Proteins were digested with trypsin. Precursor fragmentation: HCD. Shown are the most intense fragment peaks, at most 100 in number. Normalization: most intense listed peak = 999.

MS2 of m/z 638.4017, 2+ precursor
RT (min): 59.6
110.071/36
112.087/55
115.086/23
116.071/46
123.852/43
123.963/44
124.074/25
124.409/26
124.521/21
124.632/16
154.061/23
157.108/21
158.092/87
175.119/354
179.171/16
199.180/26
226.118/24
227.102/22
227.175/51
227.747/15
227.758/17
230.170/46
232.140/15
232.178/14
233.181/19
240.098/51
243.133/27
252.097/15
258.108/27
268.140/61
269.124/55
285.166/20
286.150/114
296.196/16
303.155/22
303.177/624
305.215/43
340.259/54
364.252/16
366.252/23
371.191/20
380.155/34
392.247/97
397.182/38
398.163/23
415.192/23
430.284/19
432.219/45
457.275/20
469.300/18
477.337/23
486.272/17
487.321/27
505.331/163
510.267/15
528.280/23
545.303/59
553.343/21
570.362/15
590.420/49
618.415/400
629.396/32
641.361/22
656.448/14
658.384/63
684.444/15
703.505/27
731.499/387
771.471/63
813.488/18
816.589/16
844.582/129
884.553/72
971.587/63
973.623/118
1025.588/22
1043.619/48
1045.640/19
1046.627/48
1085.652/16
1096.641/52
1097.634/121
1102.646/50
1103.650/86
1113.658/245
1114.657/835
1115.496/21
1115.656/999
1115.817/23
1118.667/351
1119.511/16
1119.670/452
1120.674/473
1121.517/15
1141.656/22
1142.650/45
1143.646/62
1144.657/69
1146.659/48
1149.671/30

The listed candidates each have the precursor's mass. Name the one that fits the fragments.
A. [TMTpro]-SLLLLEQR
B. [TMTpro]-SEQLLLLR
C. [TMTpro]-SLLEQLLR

Best fit: A

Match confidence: 0.99
Peak identities:
| m/z | ion |
|---|---|
| 175.119 | y1 |
| 303.177 | y2 |
| 432.219 | y3 |
| 545.303 | y4 |
| 658.384 | y5 |
| 771.471 | y6 |
| 884.553 | y7 |
| 392.247 | b1 |
| 505.331 | b2 |
| 618.415 | b3 |
| 731.499 | b4 |
| 844.582 | b5 |
| 973.623 | b6 |
| 157.108 | y1-H2O |
| 158.092 | y1-NH3 |
| 285.166 | y2-H2O |
| 286.150 | y2-NH3 |
| 415.192 | y3-NH3 |
| 528.280 | y4-NH3 |
| 641.361 | y5-NH3 |
| 487.321 | b2-H2O |
| 364.252 | a1 |
| 477.337 | a2 |
| 590.420 | a3 |
| 703.505 | a4 |
| 816.589 | a5 |
| 629.396 | p-H2O(2+) |
| 340.259 | int(LLL) |
| 371.191 | int(LEQ) |
| 469.300 | int(LLLE) |
| 112.087 | imm. R-NH3 |
| 305.215 | tag ion |